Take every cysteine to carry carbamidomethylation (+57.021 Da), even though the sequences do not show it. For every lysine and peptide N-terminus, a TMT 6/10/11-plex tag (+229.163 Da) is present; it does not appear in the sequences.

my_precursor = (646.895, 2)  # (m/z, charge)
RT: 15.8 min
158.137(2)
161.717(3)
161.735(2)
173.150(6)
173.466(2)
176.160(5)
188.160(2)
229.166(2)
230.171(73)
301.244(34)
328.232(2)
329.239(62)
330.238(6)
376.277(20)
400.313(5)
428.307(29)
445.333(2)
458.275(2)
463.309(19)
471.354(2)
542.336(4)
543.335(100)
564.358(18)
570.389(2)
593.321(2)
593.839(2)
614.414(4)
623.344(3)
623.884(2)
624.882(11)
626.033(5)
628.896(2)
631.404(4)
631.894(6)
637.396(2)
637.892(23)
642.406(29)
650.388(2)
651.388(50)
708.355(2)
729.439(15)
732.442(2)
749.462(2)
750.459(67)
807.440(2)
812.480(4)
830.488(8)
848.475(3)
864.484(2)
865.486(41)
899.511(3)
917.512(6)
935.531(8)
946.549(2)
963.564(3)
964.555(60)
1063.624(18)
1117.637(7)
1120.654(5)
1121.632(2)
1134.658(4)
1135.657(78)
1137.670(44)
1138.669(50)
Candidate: VVDVSTSK (confidence 99%)
Modified residues: only the fixed ones
Molecular formula: C51[13C]8H103N11[15N]2O18
Backbone bonds with an ion: 7 of 7
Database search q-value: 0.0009
Source protein: Eukaryotic translation initiation factor 5A (CHLRE_02g097400v5, A8I297)
Taxon: Chlamydomonas reinhardtii
Precursor neutral mass: 1291.775 Da
Stretches of unproven order: none
Peak assignments:
b3	543.335
intact tag	230.171
y5	750.459
b1	329.239
y7	964.555
y4	651.388
y6	865.486
a1	301.244
b2	428.307
b4	642.406
prec-18^2	637.892
y1	376.277
y2	463.309
y3	564.358
b5	729.439
b6	830.488
b7	917.512
a2	400.313
b6-18	812.480
b7-18	899.511
y7-18	946.549
y5-18	732.442

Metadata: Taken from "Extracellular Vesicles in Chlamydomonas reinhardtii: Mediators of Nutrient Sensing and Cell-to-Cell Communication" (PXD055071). Source species: Chlamydomonas reinhardtii. Sample conditions: material: extracellular vesicles from culture medium. Peptides were generated by digestion with trypsin. The peptide ions were fragmented by HCD; the mass spectrometer was Orbitrap Fusion.